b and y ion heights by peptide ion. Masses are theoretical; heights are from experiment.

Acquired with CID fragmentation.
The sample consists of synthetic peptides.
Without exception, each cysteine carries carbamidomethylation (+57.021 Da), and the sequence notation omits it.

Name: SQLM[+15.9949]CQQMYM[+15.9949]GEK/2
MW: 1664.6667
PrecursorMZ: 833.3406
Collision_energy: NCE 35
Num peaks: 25
276.155 2 y2
329.182 14 b3
333.177 19 y3
387.662 1 y6(2+)
476.217 8 b4
480.212 15 y4
515.720 1 y8(2+)
595.736 3 y9(2+)
636.248 3 b5
643.276 24 y5
669.253 24 y10(2+)
725.795 100 y11(2+)
764.307 8 b6
774.316 21 y6
892.365 7 b7
902.375 16 y7
1023.406 10 b8
1030.433 13 y8
1186.469 9 b9
1190.464 36 y9
1333.504 21 b10
1337.499 40 y10
1390.526 3 b11
1450.583 14 y11
1519.568 16 b12

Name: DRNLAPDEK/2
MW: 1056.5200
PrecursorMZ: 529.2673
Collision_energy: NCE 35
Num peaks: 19
250.135 1 b4(2+)
272.135 2 b2
276.155 36 y2
280.140 1 y5(2+)
334.180 1 b6(2+)
386.178 2 b3
391.182 1 y3
456.215 2 b8(2+)
471.754 40 y8(2+)
488.235 25 y4
499.262 7 b4
559.272 9 y5
570.299 31 b5
667.352 10 b6
672.356 2 y6
782.379 100 b7
786.399 3 y7
911.422 16 b8
942.500 1 y8

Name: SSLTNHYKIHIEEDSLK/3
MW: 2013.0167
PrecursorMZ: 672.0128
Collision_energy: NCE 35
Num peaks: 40
260.197 3 y2
288.155 4 b3
296.153 2 y5(2+)
347.229 26 y3
360.674 2 y6(2+)
389.203 8 b4
402.188 6 b7(2+)
417.216 3 y7(2+)
462.256 19 y4
466.235 2 b8(2+)
485.746 29 y8(2+)
503.246 8 b5
522.777 20 b9(2+)
542.288 23 y9(2+)
591.298 83 y5
591.307 83 b10(2+)
606.335 30 y10(2+)
640.305 78 b6
687.867 34 y11(2+)
712.370 9 b12(2+)
720.341 41 y6
756.396 46 y12(2+)
776.891 18 b13(2+)
803.368 25 b7
813.418 44 y13(2+)
833.425 61 y7
834.405 100 b14(2+)
863.942 36 y14(2+)
877.921 22 b15(2+)
920.484 25 y15(2+)
931.463 12 b8
934.463 67 b16(2+)
964.000 5 y16(2+)
970.484 23 y8
1044.547 20 b9
1083.568 10 y9
1181.606 2 b10
1211.663 3 y10
1294.690 1 b11
1374.726 1 y11

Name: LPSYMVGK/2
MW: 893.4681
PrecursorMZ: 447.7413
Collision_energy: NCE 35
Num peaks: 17
147.113 1 y1
204.134 1 y2
211.144 10 b2
217.625 1 y4(2+)
298.176 1 b3
299.157 1 y5(2+)
303.203 2 y3
342.673 2 y6(2+)
391.199 100 y7(2+)
434.243 3 y4
461.239 1 b4
592.280 1 b5
597.307 3 y5
684.339 32 y6
691.348 2 b6
748.370 1 b7
781.391 21 y7

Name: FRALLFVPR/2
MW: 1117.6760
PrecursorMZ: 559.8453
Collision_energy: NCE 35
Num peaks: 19
175.119 23 y1
272.172 31 y2
301.195 3 b5(2+)
304.177 24 b2
316.200 1 y5(2+)
371.240 14 y3
375.214 7 b3
408.261 3 y7(2+)
424.263 22 b7(2+)
486.311 19 y8(2+)
488.298 11 b4
518.309 46 y4
601.382 11 b5
631.393 40 y5
744.477 29 y6
748.450 27 b6
815.514 100 y7
847.519 79 b7
944.572 22 b8

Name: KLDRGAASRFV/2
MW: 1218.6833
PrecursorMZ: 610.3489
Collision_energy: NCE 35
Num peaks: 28
242.186 2 b2
265.155 5 y2
290.166 1 y5(2+)
321.190 1 b6(2+)
354.195 1 y7(2+)
356.709 3 b7(2+)
357.213 7 b3
400.225 2 b8(2+)
421.256 3 y3
432.246 100 y8(2+)
478.275 41 b9(2+)
489.759 11 y9(2+)
508.288 9 y4
513.314 20 b4
546.301 19 y10(2+)
551.809 46 b10(2+)
570.336 7 b5
579.325 17 y5
641.373 4 b6
650.362 6 y6
707.383 44 y7
712.410 9 b7
799.442 4 b8
863.485 5 y8
955.543 1 b9
978.512 2 y9
1091.596 2 y10
1102.612 6 b10